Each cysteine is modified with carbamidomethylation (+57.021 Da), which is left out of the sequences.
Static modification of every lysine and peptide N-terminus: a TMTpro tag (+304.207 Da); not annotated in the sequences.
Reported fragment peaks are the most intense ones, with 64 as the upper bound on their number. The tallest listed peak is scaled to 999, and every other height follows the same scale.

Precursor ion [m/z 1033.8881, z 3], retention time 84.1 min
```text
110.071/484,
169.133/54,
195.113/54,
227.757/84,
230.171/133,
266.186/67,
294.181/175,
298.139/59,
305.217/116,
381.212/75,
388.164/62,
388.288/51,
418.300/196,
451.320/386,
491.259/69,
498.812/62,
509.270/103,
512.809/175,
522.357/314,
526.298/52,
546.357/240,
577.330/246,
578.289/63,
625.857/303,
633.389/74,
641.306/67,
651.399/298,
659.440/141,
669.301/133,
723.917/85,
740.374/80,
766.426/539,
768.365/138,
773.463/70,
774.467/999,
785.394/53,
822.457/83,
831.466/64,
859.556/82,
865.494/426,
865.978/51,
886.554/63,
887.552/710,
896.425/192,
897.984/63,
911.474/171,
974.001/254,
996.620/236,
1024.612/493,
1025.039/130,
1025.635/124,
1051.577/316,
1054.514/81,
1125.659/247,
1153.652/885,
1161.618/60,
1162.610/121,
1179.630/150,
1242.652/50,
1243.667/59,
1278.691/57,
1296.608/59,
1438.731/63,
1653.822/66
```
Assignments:
mz,ion
451.320,y1
522.357,y2
651.399,y3
766.426,y4
865.494,y5
1051.577,y6
1179.630,y7
1278.691,y8
1438.731,y9
1653.822,y11
974.001,y14²⁺
418.300,b1
546.357,b2
659.440,b3
774.467,b4
887.552,b5
1024.612,b6
512.809,b6²⁺
1153.652,b7
577.330,b7²⁺
625.857,b8²⁺
723.917,b10²⁺
831.466,b12²⁺
911.474,b13²⁺
1025.039,b15²⁺
633.389,y3-H2O
1161.618,y7-H2O
1162.610,y7-NH3
822.457,b12-H2O²⁺
859.556,a5
996.620,a6
1125.659,a7
195.113,int. PP
294.181,int. PPV
381.212,int. PPVS
388.164,int. QCV
509.270,int. PPVSQ
669.301,int. PPVSQC
110.071,immonium H
Top candidate: LQLDLHEPPVSQCVQWVDEAK
Assignment confidence: 99%
Formula: C126[13C]14H221N31[15N]4O41S
Calculated mass: 3098.6356 Da
Bonds covered: 18 of 20
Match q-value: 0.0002
Protein match: Lysine-specific demethylase 9 (RSBN1, Q5VWQ0)
Protein's organism: Homo sapiens
Observed mass: 3098.642 Da
Order not fixed by the main ion series: P9-V10, S11-Q12

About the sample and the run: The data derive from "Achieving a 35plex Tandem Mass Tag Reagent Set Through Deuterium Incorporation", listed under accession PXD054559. The material is from Homo sapiens. The sample: material: cells. The sample was digested using trypsin. Fragmented using HCD.